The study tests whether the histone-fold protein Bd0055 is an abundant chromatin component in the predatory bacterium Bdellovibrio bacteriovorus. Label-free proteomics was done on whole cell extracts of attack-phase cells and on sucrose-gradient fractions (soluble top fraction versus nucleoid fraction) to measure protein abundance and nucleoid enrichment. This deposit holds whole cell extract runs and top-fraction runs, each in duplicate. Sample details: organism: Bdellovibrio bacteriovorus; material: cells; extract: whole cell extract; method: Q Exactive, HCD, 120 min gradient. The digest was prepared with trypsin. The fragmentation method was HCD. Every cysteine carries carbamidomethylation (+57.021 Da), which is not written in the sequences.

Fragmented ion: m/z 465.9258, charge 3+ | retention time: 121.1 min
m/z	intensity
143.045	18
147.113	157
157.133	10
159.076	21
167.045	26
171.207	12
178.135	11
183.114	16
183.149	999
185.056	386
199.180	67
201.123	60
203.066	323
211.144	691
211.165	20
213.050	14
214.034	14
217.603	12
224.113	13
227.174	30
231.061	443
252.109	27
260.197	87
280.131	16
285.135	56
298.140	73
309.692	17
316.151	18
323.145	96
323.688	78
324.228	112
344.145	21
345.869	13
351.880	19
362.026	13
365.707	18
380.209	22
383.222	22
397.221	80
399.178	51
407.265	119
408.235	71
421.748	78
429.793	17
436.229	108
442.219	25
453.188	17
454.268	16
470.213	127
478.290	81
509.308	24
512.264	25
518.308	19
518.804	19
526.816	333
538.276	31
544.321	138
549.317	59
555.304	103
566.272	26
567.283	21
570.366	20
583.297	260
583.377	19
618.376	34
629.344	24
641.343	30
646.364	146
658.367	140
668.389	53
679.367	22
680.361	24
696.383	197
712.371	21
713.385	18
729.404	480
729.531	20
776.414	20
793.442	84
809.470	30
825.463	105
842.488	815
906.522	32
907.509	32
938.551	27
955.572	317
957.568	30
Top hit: DDIPLLANHFLK
Probability correct: 99%
Other contenders: none
PTMs: none
Molecular formula: C65H102N16O18
Monoisotopic mass: 1394.7558 Da
Explained intensity: 73%
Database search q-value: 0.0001
Protein match: Fis family transcriptional regulator (B9G79_11275, A0A1Z3N9I7)
Protein's organism: Bdellovibrio bacteriovorus
Residues whose order the peaks leave open: none
What each peak is: 147.11 [y1]; 260.20 [y2]; 407.27 [y3]; 544.32 [y4]; 658.37 [y5]; 729.40 [y6]; 842.49 [y7]; 421.75 [y7²⁺]; 955.57 [y8]; 478.29 [y8²⁺]; 526.82 [y9²⁺]; 231.06 [b2]; 344.15 [b3]; 641.34 [y5-NH3]; 712.37 [y6-NH3]; 825.46 [y7-NH3]; 938.55 [y8-NH3]; 213.05 [b2-H2O]; 203.07 [a2]; 316.15 [a3]; 183.15 [IP-CO internal]; 199.18 [LL-CO internal]; 211.14 [IP internal]; 224.11 [NH-CO internal]; 227.17 [LL internal]; 252.11 [NH internal]; 285.14 [HF internal]; 323.15 [ANH internal]; 324.23 [IPL internal]; 399.18 [NHF internal]; 436.23 [LANH internal]; 470.21 [ANHF internal]; 509.31 [PLLAN internal]; 512.26 [NHFL internal]; 646.36 [PLLANH internal]